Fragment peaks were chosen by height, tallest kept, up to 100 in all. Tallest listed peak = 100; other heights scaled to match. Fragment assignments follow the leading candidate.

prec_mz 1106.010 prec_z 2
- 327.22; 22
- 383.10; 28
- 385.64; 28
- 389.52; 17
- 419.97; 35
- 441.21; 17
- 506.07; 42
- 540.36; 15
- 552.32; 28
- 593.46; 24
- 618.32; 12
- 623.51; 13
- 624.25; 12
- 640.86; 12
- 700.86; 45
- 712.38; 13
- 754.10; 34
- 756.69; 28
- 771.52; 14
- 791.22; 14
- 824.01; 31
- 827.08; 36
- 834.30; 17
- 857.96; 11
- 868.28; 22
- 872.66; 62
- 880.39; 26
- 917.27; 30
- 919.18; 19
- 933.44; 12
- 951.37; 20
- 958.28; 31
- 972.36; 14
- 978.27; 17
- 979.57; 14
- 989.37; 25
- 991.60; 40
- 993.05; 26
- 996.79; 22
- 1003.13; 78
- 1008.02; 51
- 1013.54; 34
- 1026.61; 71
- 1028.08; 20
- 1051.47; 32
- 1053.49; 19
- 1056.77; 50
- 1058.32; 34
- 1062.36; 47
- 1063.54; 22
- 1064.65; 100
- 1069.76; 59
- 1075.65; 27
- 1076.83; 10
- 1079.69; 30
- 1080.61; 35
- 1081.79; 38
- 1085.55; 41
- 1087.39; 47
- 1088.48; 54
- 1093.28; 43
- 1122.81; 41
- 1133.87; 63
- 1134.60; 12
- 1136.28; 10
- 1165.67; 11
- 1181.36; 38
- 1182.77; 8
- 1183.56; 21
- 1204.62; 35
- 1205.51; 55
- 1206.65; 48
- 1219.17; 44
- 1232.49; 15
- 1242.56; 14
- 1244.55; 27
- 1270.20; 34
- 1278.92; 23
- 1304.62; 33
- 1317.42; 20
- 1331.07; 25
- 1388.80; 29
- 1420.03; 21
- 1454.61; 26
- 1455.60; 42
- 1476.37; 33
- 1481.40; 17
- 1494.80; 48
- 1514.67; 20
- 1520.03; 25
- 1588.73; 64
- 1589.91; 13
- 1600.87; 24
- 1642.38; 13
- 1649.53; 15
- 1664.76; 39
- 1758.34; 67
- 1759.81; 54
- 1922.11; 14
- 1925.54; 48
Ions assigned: 419.97: a3; 552.32: y4; 618.32: b5; 623.51: y5; 917.27: b8; 933.44: y8-H2O; 951.37: y8; 1080.61: y9; 1181.36: y10; 1242.56: b11-H2O; 1388.80: b12; 1494.80: y13; 1588.73: b14; 1589.91: b14 13C; 1664.76: y15; 1922.11: b17
Putative peptide: [Acetyl]-M[Oxidation]EEVAVEALTEQEAAVYDR (99%)
Modifications: acetylation on the N-terminus and oxidation on M1
Formula: C93H147N23O37S
Monoisotopic mass: 2210.0049 Da
Backbone bonds with an ion: 11 of 18
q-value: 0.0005
Neutral mass: 2210.005 Da

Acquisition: Organism of origin: Ceratopteris richardii. Peptides were produced with trypsin as the protease. The mass spectrometer was Orbitrap Fusion. Fragment m/z values are accurate only to about 0.5.